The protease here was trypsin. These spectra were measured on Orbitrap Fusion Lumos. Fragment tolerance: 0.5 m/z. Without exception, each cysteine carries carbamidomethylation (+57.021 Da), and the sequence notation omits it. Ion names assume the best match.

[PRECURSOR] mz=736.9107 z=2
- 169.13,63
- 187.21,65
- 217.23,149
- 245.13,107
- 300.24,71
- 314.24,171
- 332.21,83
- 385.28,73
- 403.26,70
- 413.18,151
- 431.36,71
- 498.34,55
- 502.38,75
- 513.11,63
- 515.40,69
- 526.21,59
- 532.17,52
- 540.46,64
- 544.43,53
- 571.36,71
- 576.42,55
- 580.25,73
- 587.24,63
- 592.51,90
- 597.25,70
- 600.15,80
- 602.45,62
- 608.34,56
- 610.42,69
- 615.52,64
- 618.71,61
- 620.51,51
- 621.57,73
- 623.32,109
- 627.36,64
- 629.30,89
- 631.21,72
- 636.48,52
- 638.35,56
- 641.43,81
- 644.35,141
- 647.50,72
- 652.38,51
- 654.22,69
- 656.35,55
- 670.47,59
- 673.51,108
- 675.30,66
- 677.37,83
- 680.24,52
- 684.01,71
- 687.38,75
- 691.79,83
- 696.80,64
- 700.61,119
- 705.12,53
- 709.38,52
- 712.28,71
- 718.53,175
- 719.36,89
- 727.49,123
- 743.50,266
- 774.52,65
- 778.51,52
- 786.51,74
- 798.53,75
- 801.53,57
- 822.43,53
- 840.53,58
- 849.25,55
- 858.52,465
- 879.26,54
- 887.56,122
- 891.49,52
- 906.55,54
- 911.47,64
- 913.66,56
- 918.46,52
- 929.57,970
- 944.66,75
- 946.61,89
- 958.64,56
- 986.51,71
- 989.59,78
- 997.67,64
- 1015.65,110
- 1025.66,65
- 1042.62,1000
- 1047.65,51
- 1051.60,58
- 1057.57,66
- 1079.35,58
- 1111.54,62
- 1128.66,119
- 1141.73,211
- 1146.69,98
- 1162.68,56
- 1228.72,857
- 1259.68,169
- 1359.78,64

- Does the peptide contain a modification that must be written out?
  None to report.

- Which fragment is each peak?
  y5 (644.35), y6 (743.50), y7 (858.52), y8 (929.57), y9 (1042.62), y10 (1141.73), y10²⁺ (571.36), y11 (1228.72), y12 (1359.78), b2 (245.13), b3 (332.21), b4 (431.36), b5 (544.43), y5-NH3 (627.36), y7-H2O (840.53), y8-H2O (911.47), y9-NH3 (1025.66), b3-H2O (314.24), b4-H2O (413.18), a2 (217.23), a4 (403.26), a8 (801.53)

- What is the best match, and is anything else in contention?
  1. LMSVIADVNELIR: confident, 99%

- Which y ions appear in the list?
  y5, y6, y7, y8, y9, y10, y11 and y12.